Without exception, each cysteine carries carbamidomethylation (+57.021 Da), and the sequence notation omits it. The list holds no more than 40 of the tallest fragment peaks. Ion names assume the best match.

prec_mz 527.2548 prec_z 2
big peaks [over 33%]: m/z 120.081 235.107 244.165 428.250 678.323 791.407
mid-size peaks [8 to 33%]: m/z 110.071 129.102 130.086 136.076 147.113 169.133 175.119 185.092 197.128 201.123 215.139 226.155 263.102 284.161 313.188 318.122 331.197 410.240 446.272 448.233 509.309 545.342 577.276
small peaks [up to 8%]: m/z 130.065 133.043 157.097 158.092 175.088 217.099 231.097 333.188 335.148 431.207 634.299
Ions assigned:
m/z 120.081: imm F
m/z 133.043: imm C(cam)
m/z 158.092: y1-NH3
m/z 175.119: y1
m/z 197.128: int IT-H2O
m/z 215.139: int IT
m/z 231.097: int TE
m/z 235.107: a2
m/z 263.102: b2
m/z 318.122: y2-NH3
m/z 335.148: y2
m/z 431.207: y3-NH3
m/z 448.233: y3
m/z 577.276: y4
m/z 678.323: y5
m/z 791.407: y6
Putative IDs:
- DFITEICR | 99%
Molecular formula: C45H72N12O15S; Explained intensity: 54%; Source protein: Polyribonucleotide nucleotidyltransferase 1, mitochondrial (Pnpt1, Q8K1R3); Taxon: Mus musculus

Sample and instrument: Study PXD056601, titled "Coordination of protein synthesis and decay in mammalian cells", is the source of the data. The sample material stems from Mus musculus. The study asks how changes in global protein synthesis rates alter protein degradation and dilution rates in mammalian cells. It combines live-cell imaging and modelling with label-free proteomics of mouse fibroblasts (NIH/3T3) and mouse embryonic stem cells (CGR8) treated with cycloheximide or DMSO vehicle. Proteins were cut into peptides with trypsin. MS/MS on Orbitrap Exploris 480, fragmentation by HCD.